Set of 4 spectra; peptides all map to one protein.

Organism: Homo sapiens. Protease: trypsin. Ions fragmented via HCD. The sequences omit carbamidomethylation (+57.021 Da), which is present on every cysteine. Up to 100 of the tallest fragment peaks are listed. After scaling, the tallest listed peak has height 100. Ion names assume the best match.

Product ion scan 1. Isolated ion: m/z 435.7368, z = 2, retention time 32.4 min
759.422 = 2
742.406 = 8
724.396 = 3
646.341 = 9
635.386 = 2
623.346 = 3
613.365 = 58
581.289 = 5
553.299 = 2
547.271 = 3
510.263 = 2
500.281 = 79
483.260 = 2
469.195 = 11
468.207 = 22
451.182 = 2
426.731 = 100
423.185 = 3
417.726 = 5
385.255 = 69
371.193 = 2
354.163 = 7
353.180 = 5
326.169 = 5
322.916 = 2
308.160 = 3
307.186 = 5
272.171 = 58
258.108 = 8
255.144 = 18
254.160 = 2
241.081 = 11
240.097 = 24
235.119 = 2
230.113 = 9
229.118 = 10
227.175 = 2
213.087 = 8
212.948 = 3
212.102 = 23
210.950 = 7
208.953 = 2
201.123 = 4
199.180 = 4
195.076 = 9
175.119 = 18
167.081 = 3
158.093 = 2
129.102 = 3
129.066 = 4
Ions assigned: 426.731 [parent-18(2+)] | 500.281 [y4] | 385.255 [y3] | 613.365 [y5] | 272.171 [y2] | 240.097 [b2-18] | 468.207 [b4-18] | 175.119 [y1] | 255.144 [y2-17] | 241.081 [b2-17] | 469.195 [b4-17] | 229.118 [internal ID] | 230.113 [a2] | 742.406 [y6] | 258.108 [b2] | 354.163 [b3-17] | 353.180 [b3-18] | 326.169 [internal DIP] | 307.186 [y5(2+)] | 581.289 [b5-18] | 201.123 [internal ID-28] | 724.396 [y6-18] | 371.193 [b3] | 158.093 [y1-17] | 254.160 [y2-18]
Peptide: QEIDIPR (99%)

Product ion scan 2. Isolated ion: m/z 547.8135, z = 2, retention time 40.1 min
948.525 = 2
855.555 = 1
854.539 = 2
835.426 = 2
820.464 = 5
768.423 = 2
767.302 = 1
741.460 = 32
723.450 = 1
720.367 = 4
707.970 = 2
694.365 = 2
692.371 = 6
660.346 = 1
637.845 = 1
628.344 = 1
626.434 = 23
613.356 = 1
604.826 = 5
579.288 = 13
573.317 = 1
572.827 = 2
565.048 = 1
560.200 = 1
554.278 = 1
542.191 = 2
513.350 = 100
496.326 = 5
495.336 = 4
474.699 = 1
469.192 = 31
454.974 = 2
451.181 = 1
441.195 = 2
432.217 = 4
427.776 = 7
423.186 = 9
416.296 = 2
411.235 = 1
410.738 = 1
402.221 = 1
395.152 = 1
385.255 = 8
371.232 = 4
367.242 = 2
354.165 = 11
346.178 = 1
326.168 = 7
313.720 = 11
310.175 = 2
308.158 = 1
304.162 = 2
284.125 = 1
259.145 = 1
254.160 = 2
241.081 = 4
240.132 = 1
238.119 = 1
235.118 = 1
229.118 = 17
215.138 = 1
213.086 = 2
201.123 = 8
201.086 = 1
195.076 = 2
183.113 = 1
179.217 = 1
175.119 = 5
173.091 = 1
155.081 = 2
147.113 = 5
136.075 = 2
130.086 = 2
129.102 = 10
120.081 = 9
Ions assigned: 513.350 [y4] | 741.460 [y6] | 469.192 [b4] | 626.434 [y5] | 229.118 [internal ID] | 354.165 [b3] | 313.720 [y5(2+)] | 129.102 [y1-18] | 201.123 [internal ID-28] | 427.776 [y7(2+)] | 326.168 [a3] | 147.113 [y1] | 496.326 [y4-17] | 371.232 [y6(2+)] | 495.336 [y4-18] | 241.081 [b2] | 254.160 [internal PR] | 441.195 [a4] | 416.296 [y3] | 130.086 [y1-17] | 835.426 [b7] | 367.242 [internal IPR] | 854.539 [y7] | 213.086 [a2] | 723.450 [y6-18] | 451.181 [b4-18]
Peptide: [Gln->pyro-Glu]-QEIDIPRIK (99%)

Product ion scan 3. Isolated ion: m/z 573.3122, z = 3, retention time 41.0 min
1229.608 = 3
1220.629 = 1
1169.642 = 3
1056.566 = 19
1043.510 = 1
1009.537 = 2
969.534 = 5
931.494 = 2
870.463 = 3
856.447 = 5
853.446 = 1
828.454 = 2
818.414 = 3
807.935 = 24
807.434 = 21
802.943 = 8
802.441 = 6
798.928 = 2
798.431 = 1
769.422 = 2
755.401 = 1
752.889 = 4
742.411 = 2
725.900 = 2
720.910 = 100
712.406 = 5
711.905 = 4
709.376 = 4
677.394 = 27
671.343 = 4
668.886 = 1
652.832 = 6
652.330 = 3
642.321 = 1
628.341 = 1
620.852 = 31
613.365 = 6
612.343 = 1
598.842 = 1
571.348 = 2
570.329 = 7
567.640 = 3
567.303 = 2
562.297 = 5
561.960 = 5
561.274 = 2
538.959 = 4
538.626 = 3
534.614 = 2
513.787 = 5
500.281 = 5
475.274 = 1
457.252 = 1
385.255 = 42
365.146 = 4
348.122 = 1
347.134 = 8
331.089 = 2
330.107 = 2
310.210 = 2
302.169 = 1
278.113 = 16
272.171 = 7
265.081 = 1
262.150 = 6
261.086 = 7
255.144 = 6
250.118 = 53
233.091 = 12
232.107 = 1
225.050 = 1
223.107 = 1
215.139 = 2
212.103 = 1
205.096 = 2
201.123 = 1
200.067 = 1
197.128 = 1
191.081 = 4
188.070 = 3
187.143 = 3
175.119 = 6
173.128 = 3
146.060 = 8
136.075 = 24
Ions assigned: 720.910 [y12(2+)] | 250.118 [a2] | 385.255 [y3] | 620.852 [y10(2+)] | 677.394 [y11(2+)] | 136.075 [Imm-Y] | 278.113 [b2] | 347.134 [b3-18] | 802.943 [y13(2+) isotope] | 272.171 [y2] | 570.329 [y9(2+)] | 261.086 [b2-17] | 255.144 [y2-17] | 613.365 [y5] | 802.441 [y13(2+)] | 175.119 [y1] | 500.281 [y4] | 712.406 [y12-18(2+) isotope] | 513.787 [y8(2+)] | 711.905 [y12-18(2+)] | 365.146 [b3] | 870.463 [y7] | 173.128 [internal SI-28] | 567.640 [parent-17(3+)] | 187.143 [internal IT-28] | 742.411 [y6] | 215.139 [internal IT] | 1009.537 [y8-17] | 567.303 [parent-18(3+)] | 197.128 [internal IT-18] | 612.343 [y10-17(2+)] | 201.123 [internal SI] | 302.169 [internal SIT] | 668.886 [y11-17(2+)] | 348.122 [b3-17] | 853.446 [y7-17]
Peptide: NYSITIRQEIDIPR (99%)

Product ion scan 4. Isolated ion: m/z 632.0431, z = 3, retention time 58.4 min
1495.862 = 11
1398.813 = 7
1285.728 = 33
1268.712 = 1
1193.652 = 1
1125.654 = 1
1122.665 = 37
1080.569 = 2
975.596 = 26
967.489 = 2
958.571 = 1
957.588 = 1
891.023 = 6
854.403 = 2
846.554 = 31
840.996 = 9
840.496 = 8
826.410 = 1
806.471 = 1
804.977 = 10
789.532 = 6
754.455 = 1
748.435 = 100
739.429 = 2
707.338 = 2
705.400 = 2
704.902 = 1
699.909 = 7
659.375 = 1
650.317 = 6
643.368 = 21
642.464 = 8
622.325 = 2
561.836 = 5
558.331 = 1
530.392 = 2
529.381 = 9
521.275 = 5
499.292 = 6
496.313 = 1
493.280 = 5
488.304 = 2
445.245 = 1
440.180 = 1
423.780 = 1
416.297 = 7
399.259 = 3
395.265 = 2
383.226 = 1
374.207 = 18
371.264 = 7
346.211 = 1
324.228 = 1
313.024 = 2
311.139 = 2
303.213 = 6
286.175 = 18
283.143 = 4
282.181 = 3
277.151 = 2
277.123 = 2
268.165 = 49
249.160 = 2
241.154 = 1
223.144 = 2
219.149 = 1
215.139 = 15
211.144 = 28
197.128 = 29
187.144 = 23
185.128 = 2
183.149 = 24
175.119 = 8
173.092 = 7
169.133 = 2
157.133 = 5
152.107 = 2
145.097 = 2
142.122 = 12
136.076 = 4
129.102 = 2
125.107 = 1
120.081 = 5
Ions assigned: 748.435 [y12(2+)] | 268.165 [b3-18] | 1122.665 [y9] | 1285.728 [y10] | 846.554 [y7] | 197.128 [b2-18] | 211.144 [internal LP] | 975.596 [y8] | 183.149 [internal LP-28] | 187.144 [a2] | 643.368 [y10(2+)] | 374.207 [internal PLY] | 286.175 [b3] | 215.139 [b2] | 1495.862 [y12] | 804.977 [y13(2+)] | 529.381 [y4] | 840.996 [y14(2+) isotope] | 642.464 [y5] | 175.119 [y1] | 840.496 [y14(2+)] | 371.264 [a4] | 416.297 [y3] | 173.092 [internal TA] | 699.909 [y11(2+)] | 1398.813 [y11] | 303.213 [y2] | 891.023 [y15(2+)] | 789.532 [y6] | 650.317 [internal PLYFE] | 120.081 [Imm-F] | 561.836 [y9(2+)] | 157.133 [internal AL-28] | 521.275 [internal PLYF] | 136.076 [Imm-Y] | 283.143 [internal YF-28] | 399.259 [b4] | 282.181 [internal ALP] | 311.139 [internal YF] | 395.265 [internal ALPL] | 739.429 [y12-18(2+)] | 145.097 [internal TA-28] | 488.304 [y8(2+)] | 707.338 [internal PLYFEG] | 185.128 [internal AL] | 324.228 [internal LPL] | 383.226 [internal TALP] | 440.180 [internal YFE] | 423.780 [y7(2+)] | 1268.712 [y10-17] | 958.571 [y8-17] | 496.313 [b5] | 957.588 [y8-18] | 754.455 [b7-18]
Peptide: ITALPLYFEGFLLIKR (99%)

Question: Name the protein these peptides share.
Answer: Signal-transducing adaptor protein 1 (STAP1, Q9ULZ2).

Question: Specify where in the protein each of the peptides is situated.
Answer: ITALPLYFEGFLLIKR (21-36), NYSITIRQEIDIPR (210-223), QEIDIPR (217-223), QEIDIPRIK (217-225).

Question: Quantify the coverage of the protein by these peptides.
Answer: The coverage comes to 32 of 295 residues, or 11%.